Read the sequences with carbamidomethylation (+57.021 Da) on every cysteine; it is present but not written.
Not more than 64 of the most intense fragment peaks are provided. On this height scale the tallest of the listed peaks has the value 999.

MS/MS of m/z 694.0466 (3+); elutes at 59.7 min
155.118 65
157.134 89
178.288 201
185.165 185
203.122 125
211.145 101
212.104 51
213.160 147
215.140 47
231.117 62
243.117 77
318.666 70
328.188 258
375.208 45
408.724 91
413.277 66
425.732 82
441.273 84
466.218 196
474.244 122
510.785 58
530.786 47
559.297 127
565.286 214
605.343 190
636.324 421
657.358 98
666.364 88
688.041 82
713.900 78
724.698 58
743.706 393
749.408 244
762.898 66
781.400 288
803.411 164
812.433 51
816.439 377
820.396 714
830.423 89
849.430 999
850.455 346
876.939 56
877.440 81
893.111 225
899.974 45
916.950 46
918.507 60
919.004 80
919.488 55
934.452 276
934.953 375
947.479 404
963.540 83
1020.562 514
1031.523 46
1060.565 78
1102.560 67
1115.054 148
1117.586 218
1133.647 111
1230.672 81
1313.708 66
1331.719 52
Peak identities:
| m/z | ion |
|---|---|
| 466.218 | y4 |
| 565.286 | y5 +V |
| 636.324 | y6 +A |
| 318.666 | y6^2 |
| 749.408 | y7 +I |
| 375.208 | y7^2 |
| 850.455 | y8 +T |
| 425.732 | y8^2 |
| 963.540 | y9 +L |
| 1020.562 | y10 +G |
| 510.785 | y10^2 |
| 1133.647 | y11 +I |
| 919.004 | y17^2 |
| 605.343 | b5 |
| 816.439 | b7 +PN |
| 408.724 | b7^2 |
| 947.479 | b8 +M |
| 474.244 | b8^2 |
| 1060.565 | b9 +I |
| 530.786 | b9^2 |
| 1117.586 | b10 +G |
| 559.297 | b10^2 |
| 1230.672 | b11 +L |
| 1331.719 | b12 +T |
| 666.364 | b12^2 |
| 803.411 | y15-17^2 |
| 1313.708 | b12-18 |
| 657.358 | b12-18^2 |
| 713.900 | b13-18^2 |
| 919.488 | a8 |
| 688.041 | precursor-18^3 |
| 212.104 | internal-PN |
| 215.140 | internal-TI |
Sequence: RSTIFPNMIGLTIAVHN[-17.0265]GR
Match probability: 0.70
Precursor neutral mass: 2079.118 Da

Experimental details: The sample comes from Escherichia coli. Conditions of this sample: fraction: peptide SEC fraction 8. The proteins had been digested by trypsin. Spectra were recorded on Orbitrap Fusion Lumos using HCD fragmentation.